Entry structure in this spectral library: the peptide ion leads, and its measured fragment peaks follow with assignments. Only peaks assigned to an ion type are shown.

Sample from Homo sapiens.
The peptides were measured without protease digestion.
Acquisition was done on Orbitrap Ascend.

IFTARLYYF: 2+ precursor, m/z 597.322
x 120.081 | intensity 100 | annotation imm(F)
x 933.484 | intensity 56 | annotation y7
x 136.076 | intensity 35 | annotation imm(Y)
x 166.086 | intensity 23 | annotation y1
x 329.150 | intensity 16 | annotation y2
x 233.165 | intensity 14 | annotation a2
x 1080.551 | intensity 14 | annotation y8
x 832.435 | intensity 8 | annotation y6
x 1028.566 | intensity 5 | annotation b8
x 1000.567 | intensity 5 | annotation a8
x 261.160 | intensity 5 | annotation b2
Probability: 99%

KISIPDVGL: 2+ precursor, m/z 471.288
x 654.382 | intensity 100 | annotation b6
x 189.124 | intensity 67 | annotation y2
x 500.272 | intensity 61 | annotation y5
x 132.102 | intensity 49 | annotation y1
x 753.452 | intensity 48 | annotation b7
x 442.303 | intensity 47 | annotation b4
x 312.156 | intensity 46 | annotation int. PDV
x 810.472 | intensity 35 | annotation b8
x 414.307 | intensity 25 | annotation a4
x 725.456 | intensity 19 | annotation a7
x 369.178 | intensity 16 | annotation int. PDVG
x 288.192 | intensity 12 | annotation y3
Probability: 99%

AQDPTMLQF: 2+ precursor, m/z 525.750
x 120.081 | intensity 100 | annotation imm(F)
x 644.271 | intensity 70 | annotation b6
x 166.086 | intensity 33 | annotation y1
x 277.119 | intensity 24 | annotation y2-NH3
x 276.134 | intensity 23 | annotation y2-H2O
x 757.355 | intensity 19 | annotation b7
x 626.262 | intensity 12 | annotation b6-H2O
x 315.130 | intensity 12 | annotation b3
x 330.147 | intensity 9 | annotation int. PTM
x 627.246 | intensity 9 | annotation b6-NH3
Probability: 99%